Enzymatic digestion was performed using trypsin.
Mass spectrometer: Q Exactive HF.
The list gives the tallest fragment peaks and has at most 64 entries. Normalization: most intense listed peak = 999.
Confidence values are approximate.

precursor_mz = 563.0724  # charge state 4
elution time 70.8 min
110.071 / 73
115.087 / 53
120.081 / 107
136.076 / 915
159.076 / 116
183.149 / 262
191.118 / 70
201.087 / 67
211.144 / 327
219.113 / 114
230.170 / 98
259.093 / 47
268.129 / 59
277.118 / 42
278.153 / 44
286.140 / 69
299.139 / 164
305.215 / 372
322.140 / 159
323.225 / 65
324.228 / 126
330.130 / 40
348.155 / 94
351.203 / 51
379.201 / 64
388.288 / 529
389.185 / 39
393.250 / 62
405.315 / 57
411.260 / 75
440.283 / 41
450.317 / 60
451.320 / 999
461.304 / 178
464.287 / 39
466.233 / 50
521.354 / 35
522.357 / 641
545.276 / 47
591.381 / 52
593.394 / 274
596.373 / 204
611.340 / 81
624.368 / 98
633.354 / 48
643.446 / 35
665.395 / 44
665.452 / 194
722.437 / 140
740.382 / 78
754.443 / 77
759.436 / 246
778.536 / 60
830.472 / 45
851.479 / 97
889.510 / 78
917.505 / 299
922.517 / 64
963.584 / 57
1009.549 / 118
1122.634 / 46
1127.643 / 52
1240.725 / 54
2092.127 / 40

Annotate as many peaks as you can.
451.320 y1 +K(tmtpro), 522.357 y2 +A, 593.394 y3 +A, 722.437 y4 +E, 851.479 y5 +E, 922.517 y6 +A, 1009.549 y7 +S, 1122.634 y8 +L, 159.076 b2 +SA, 322.140 b3 +Y, 917.505 b5 +YK(tmtpro), 1127.643 b7 +PL, 1240.725 b8 +L, 889.510 a5, 183.149 internal PL-CO, 201.087 internal AE, 211.144 internal PL, 259.093 internal EE, 324.228 internal PLL, 330.130 internal AEE, 411.260 internal PLLS, 596.373 internal YK(tmtpro), 611.340 internal PLLSAE, 643.446 internal K(tmtpro)PL, 759.436 internal YYK(tmtpro), 830.472 internal AYYK(tmtpro), 136.076 immonium Y, 305.215 whole tag

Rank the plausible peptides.
SAYYK(tmtpro)PLLSAEEAAK(tmtpro)
Certainty: secure, 99%
Close rivals: none

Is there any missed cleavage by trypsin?
None were missed.